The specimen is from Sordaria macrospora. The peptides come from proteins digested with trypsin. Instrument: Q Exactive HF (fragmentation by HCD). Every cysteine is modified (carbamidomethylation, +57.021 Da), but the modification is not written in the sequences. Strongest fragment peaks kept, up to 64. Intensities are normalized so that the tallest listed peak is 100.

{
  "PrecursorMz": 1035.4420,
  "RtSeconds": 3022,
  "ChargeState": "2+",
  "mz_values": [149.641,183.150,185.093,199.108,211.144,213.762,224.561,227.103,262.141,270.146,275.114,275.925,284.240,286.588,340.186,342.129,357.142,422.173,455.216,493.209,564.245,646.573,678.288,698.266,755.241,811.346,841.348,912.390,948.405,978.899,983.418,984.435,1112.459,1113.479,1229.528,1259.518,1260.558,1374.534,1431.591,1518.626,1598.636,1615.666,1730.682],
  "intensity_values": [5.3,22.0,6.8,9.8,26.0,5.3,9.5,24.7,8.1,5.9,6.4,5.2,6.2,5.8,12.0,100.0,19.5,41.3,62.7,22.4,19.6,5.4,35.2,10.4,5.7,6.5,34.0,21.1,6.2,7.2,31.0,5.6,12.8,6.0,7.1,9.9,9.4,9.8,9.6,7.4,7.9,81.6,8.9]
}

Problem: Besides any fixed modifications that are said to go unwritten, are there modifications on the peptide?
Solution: No modification to report.

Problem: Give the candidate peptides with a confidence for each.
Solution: LPEDPSGDFEAAYNAACDK
Reliability: 0.99

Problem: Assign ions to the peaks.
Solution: a2 at 183.150 | int(PS) at 185.093 | int(PE-CO) at 199.108 | b2 at 211.144 | int(PE) at 227.103 | y2 at 262.141 | b3 at 340.186 | int(PED) at 342.129 | int(DPSG) at 357.142 | y3 at 422.173 | b4 at 455.216 | y4 at 493.209 | y5 at 564.245 | y6 at 678.288 | b8 at 811.346 | y7 at 841.348 | y8 at 912.390 | y18 2+ at 978.899 | y9 at 983.418 | y10 at 1112.459 | b12 at 1229.528 | y11 at 1259.518 | y13 at 1431.591 | y14 at 1518.626 | y15-NH3 at 1598.636 | y15 at 1615.666 | y16 at 1730.682

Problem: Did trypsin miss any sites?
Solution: There are none.

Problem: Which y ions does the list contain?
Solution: y2, y3, y4, y5, y6, y7, y8, y9, y10, y11, y13, y14, y15, y16 and y18.

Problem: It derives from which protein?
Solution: Anthranilate synthase (SMACR_08688, A0A8S8ZG58), residues 189 to 207.